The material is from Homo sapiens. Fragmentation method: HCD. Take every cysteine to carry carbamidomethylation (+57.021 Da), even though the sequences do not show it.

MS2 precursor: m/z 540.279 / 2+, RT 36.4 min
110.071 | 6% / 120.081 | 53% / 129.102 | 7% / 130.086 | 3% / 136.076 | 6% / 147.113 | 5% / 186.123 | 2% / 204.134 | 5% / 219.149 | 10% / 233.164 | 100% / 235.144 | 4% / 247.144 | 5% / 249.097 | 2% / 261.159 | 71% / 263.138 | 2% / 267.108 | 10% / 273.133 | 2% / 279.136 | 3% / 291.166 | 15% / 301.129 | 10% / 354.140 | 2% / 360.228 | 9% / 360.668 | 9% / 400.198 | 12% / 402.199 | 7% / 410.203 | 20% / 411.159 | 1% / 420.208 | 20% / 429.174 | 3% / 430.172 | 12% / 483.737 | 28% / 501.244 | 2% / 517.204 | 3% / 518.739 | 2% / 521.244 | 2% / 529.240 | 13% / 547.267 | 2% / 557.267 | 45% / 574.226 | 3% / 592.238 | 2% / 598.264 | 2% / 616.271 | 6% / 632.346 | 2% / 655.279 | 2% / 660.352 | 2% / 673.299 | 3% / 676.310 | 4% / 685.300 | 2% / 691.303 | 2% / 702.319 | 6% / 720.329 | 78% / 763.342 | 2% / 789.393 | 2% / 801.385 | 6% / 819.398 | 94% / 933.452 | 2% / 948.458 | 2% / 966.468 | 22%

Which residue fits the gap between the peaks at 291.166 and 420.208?
The difference is 129.042, which corresponds to glutamate (E), residue mass 129.043.

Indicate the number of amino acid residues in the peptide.
Its length is 9 residues.

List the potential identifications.
LFVYHESGK
Reliability: 99%

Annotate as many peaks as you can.
233.164 a2, 819.398 y7, 720.329 y6, 261.159 b2, 120.081 F immonium, 557.267 y5, 483.737 y8(2+), 966.468 y8, 420.208 y4, 410.203 y7(2+), 291.166 y3, 529.240 internal-VYHE, 430.172 internal-YHE, 400.198 internal-VYH, 219.149 internal-FV-28, 267.108 internal-HE, 301.129 internal-YH, 360.228 b3, 360.668 y6(2+), 129.102 y1-18, 402.199 y4-18, 136.076 Y immonium, 801.385 y7-18, 110.071 H immonium, 702.319 y6-18, 247.144 internal-FV, 147.113 y1, 204.134 y2, 235.144 internal-VY-28, 130.086 y1-17, 517.204 internal-YHES, 279.136 y5(2+), 789.393 b6, 948.458 y8-18, 263.138 internal-VY, 249.097 internal-HE-18, 186.123 y2-18, 354.140 internal-HES, 660.352 b5, 933.452 b8, 547.267 internal-FVYH, 273.133 internal-YH-28, 411.159 internal-HESG